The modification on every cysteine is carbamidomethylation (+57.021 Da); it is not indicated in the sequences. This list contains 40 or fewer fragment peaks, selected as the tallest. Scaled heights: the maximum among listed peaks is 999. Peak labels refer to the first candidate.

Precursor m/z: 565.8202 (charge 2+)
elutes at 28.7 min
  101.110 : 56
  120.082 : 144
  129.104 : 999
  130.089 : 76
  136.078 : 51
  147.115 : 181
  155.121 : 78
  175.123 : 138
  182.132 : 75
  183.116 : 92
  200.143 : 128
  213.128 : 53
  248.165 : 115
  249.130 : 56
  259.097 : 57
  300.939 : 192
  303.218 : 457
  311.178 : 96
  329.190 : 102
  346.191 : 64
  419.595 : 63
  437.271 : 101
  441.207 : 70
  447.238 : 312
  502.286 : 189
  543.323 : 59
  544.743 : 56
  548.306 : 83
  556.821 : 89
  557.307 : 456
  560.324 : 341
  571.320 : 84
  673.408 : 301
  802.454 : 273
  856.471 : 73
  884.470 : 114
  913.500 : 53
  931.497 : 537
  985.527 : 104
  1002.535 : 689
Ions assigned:
| m/z | ion |
|---|---|
| 1002.54 | y9 |
| 931.50 | y8 |
| 557.31 | parent-NH3^2 |
| 560.32 | y5 |
| 447.24 | y4 |
| 673.41 | y6 |
| 802.45 | y7 |
| 175.12 | y1 |
| 200.14 | b2 |
| 329.19 | b3 |
| 311.18 | b3-H2O |
| 183.12 | b2-NH3 |
| 571.32 | b5 |
| 182.13 | b2-H2O |
| 441.21 | b4-NH3 |
| 346.19 | y3 |
| 543.32 | a5 |
| 259.10 | int. EE |
| 101.11 | a1 |
Matches:
1. KAEELITNGR - secure, 99%
Chemical formula: C47H83N15O17 | Intensity explained: 54% | Order taken from the database: N8-G9

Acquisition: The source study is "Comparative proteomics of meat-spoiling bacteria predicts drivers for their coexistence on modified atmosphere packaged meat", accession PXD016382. Conditions of this sample: material: bacterial cells; medium: meat simulation medium; time: exponential growth phase. Digest: trypsin. The instrument was Q Exactive HF-X, and the fragmentation method was HCD.